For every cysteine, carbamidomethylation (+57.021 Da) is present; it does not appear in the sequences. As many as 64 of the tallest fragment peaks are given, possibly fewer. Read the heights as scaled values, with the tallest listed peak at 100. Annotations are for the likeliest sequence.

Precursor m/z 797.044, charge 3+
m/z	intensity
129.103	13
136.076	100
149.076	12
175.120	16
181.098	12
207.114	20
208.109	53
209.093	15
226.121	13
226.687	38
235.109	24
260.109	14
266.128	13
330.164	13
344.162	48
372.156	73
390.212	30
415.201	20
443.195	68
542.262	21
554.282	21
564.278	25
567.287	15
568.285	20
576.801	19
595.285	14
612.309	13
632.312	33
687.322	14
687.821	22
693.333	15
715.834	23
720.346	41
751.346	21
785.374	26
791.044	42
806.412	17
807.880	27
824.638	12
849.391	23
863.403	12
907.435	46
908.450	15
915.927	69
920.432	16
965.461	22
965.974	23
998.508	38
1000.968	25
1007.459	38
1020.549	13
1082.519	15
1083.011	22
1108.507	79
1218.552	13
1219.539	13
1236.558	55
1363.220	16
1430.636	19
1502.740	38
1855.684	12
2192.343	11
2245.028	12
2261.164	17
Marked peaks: no ion series assigned
Leading candidate: not identified
Measured neutral mass: 2388.110 Da

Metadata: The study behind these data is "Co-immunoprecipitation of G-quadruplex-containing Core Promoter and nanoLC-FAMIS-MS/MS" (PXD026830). Sampled organism(s): Homo sapiens. The study asks how G-quadruplex structures in core promoter DNA influence transcription by identifying nuclear proteins that bind a biotin-labeled G4-forming core promoter DNA. Pull-downs with HEK293T nuclear extract were done with or without the G4-stabilizing ligand TMPyP4 (20 µM). Sample conditions: strain: HEK293T; material: nuclear extract; extract: pull-down with biotinylated G4-containing core promoter DNA; treatment: vehicle (DMSO). Protease: trypsin. MS2 spectra: HCD, acquired on Orbitrap Exploris 480.